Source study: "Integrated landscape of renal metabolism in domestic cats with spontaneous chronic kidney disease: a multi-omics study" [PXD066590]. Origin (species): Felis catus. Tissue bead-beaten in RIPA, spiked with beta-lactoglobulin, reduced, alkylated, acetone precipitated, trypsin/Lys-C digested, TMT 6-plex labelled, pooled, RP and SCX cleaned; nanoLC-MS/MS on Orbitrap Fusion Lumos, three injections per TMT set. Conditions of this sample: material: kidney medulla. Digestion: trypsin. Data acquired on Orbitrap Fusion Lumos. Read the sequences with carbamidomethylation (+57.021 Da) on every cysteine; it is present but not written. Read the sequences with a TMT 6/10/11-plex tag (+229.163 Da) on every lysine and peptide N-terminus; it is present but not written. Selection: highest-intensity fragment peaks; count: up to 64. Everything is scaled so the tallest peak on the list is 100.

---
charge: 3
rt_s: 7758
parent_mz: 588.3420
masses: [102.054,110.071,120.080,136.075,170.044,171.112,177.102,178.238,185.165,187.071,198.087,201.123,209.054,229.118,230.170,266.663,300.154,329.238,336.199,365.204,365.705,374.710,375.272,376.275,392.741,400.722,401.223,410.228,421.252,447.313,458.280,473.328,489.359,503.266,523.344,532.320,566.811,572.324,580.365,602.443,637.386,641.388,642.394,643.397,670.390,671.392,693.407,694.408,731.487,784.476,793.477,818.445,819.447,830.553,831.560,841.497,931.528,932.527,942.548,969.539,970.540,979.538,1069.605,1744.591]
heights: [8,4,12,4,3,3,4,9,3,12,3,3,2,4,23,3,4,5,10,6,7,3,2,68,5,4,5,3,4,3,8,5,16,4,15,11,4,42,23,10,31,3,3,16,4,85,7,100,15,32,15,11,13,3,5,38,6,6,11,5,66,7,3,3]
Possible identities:
1) VENVLGEVGGGFK | 99%
Modifications: only the fixed ones | Precursor error: +0.6 ppm | Backbone bonds with an ion: 12 of 12 | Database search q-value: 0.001 | Source protein: Acyl-CoA dehydrogenase family member 9 (ACAD9, A0ABI7WV24) | Taxon: Felis catus | Peptide ends: one end was not made by the enzyme
Peak identities: y5 = 694.41, b4 = 671.39, y1 = 376.28, b7 = 970.54, b3 = 572.32, b6 = 841.50, b5 = 784.48, y4 = 637.39, cleaved tag = 230.17, y3 = 580.37, a4 = 643.40, y2 = 523.34, y6 = 793.48, imm F = 120.08, int. GE = 187.07, a7 = 942.55, imm E = 102.05, b2 = 458.28, y8 = 979.54, b1 = 329.24, int. EV = 229.12, int. LGE = 300.15, int. EV-28 = 201.12, b8 = 1069.61, int. LG = 171.11